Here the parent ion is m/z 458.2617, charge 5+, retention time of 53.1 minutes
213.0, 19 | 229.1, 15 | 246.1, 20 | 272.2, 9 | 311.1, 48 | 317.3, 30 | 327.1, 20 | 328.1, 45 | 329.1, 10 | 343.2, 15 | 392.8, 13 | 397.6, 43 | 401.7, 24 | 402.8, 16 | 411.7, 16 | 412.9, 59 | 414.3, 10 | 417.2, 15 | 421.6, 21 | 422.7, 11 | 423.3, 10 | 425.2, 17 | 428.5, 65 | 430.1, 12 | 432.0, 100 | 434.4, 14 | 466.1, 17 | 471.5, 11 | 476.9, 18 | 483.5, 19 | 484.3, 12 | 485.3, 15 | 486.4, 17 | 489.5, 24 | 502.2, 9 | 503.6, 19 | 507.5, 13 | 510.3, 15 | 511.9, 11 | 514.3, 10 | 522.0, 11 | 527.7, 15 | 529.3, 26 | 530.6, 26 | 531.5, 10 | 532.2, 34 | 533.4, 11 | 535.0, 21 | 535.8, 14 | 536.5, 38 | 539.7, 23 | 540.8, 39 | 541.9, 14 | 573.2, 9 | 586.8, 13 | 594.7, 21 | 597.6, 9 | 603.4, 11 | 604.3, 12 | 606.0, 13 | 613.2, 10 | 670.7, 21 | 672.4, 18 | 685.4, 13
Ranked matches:
  DSRLVNHFIQEFKRKNKK, 90%
Molecular formula: C102H167N33O27; Calculated monoisotopic mass: 2286.2709 Da; Precursor error: +0.5 ppm; Share of listed intensity explained: 2%; Protein match: Probable heat shock protein ssa2 (ssa2, O59855); Species: Schizosaccharomyces pombe; Precursor neutral mass: 2286.272 Da
Fragment annotation:
* 603.4 = y9++
* 685.4 = b6

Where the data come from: This sample is of Schizosaccharomyces pombe OY26 origin. Sample details: strain: oy26; material: whole cell lysate; extract: in-gel digest with AspN. Protein cleavage by Asp-N. How were the spectra acquired? On LTQ Orbitrap Elite, using CID. Expect fragment mass errors of up to 0.5 m/z.